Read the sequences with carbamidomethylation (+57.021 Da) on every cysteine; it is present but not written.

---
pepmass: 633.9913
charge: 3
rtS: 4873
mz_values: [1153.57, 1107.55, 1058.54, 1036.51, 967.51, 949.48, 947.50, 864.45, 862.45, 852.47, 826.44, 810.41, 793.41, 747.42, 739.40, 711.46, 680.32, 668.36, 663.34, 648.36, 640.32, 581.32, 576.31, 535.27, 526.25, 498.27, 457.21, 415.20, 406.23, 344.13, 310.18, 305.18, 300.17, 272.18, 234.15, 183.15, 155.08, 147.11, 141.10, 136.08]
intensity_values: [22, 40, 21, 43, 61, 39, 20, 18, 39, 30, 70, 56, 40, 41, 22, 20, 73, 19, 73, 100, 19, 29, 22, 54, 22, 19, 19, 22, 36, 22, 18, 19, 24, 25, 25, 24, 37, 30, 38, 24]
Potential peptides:
1. GPPIEDAIASSDVLETASK (0.99)
Molecular formula: C81H134N20O32; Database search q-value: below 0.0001; Protein match: HBS1-like protein (HBS1L, Q9Y450); Position in protein: 196-214; Protein's organism: Homo sapiens; Neutral mass: 1898.952 Da
Peak labels:
y1 147.11
b2 155.08
y2 234.15
y3 305.18
y4 406.23
internal-PIEDA 526.25
y5 535.27
y6 648.36
b7 680.32
y7 747.42
b8 793.41
y8 862.45
b9 864.45
y9 949.48
y10 1036.51
y11 1107.55

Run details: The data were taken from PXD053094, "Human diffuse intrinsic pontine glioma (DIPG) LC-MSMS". Origin (species): Homo sapiens. The sample: material: anti-Flag immunoprecipitate from whole-cell lysate; extract: Flag affinity pull-down, SDS-PAGE gel bands. Proteolysis: trypsin. Tandem mass spectra were obtained on Q Exactive HF by means of HCD fragmentation.